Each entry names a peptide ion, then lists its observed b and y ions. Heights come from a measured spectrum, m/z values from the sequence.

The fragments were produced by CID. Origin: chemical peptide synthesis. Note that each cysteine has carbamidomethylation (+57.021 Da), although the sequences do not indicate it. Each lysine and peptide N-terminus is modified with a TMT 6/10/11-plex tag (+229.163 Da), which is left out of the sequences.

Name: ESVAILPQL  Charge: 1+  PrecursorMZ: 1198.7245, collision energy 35
842.518 = 100 "b6" | 729.434 = 67 "b5" |
616.350 = 36 "b4" | 545.313 = 12 "b3" |
1067.630 = 6 "b8" | 446.245 = 4 "b2" |
359.213 = 1 "b1" | 939.571 = 1 "b7"

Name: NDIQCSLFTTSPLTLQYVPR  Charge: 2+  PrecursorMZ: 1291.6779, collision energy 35
1086.631 = 100 "y9" | 1375.758 = 96 "y12" |
1522.826 = 89 "y13" | 1173.663 = 72 "y10" |
1207.598 = 68 "b8" | 1060.529 = 57 "b7" |
459.240 = 54 "b2" | 947.445 = 42 "b6" |
700.383 = 38 "b4" | 1722.943 = 38 "y15" |
1882.973 = 34 "y16" | 1635.911 = 30 "y14" |
572.324 = 29 "b3" | 860.413 = 25 "b5" |
1308.646 = 25 "b9" | 1496.725 = 23 "b11" |
876.494 = 20 "y7" | 1274.710 = 20 "y11" |
1409.693 = 16 "b10" | 662.362 = 14 "y5" |
775.446 = 14 "y6" | 1706.862 = 10 "b13" |
861.975 = 8 "y15^2+" | 534.303 = 7 "y4" |
1807.910 = 5 "b14" | 989.578 = 4 "y8" |
1920.994 = 4 "b15" | 1062.562 = 3 "y18^2+" |
371.240 = 1 "y3" | 1593.778 = 1 "b12"

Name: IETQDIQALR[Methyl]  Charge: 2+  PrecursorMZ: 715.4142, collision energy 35
816.430 = 100 "b5" | 614.398 = 78 "y5" |
1087.574 = 30 "y9" | 958.532 = 29 "y8" |
472.297 = 26 "b2" | 1128.610 = 21 "b8" |
1241.694 = 17 "b9" | 929.514 = 16 "b6" |
343.254 = 14 "b1" | 1057.573 = 13 "b7" |
573.345 = 8 "b3" | 701.403 = 8 "b4" |
729.425 = 7 "y6" | 857.484 = 7 "y7" |
501.314 = 4 "y4" | 373.256 = 2 "y3" |
544.291 = 2 "y9^2+" | 302.219 = 1 "y2"

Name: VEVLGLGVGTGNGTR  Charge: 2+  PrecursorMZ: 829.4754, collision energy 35
988.517 = 100 "y11" | 458.281 = 86 "b2" |
557.350 = 78 "b3" | 727.455 = 69 "b5" |
1101.601 = 68 "y12" | 670.434 = 61 "b4" |
1200.670 = 48 "y13" | 1329.712 = 47 "y14" |
818.411 = 45 "y9" | 897.561 = 42 "b7" |
662.322 = 34 "y7" | 996.629 = 33 "b8" |
840.539 = 27 "b6" | 329.239 = 26 "b1" |
931.496 = 20 "y10" | 761.390 = 14 "y8" |
1053.651 = 10 "b9" | 1483.832 = 9 "b14" |
504.252 = 7 "y5" | 605.300 = 7 "y6" |
1325.763 = 6 "b12" | 1154.698 = 5 "b10" |
1211.720 = 4 "b11" | 1382.784 = 3 "b13" |
333.188 = 2 "y3" | 447.231 = 2 "y4"

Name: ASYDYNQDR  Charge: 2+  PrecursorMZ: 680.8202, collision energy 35
666.330 = 100 "b4" | 695.311 = 83 "y5" |
1186.521 = 27 "b8" | 829.393 = 10 "b5" |
551.303 = 9 "b3" | 943.436 = 7 "b6" |
388.239 = 6 "b2" | 973.401 = 5 "y7" |
810.338 = 4 "y6" | 1071.495 = 4 "b7" |
290.146 = 2 "y2" | 418.204 = 2 "y3" |
532.247 = 2 "y4" | 405.672 = 1 "y6^2+" |
487.204 = 1 "y7^2+" | 530.720 = 1 "y8^2+"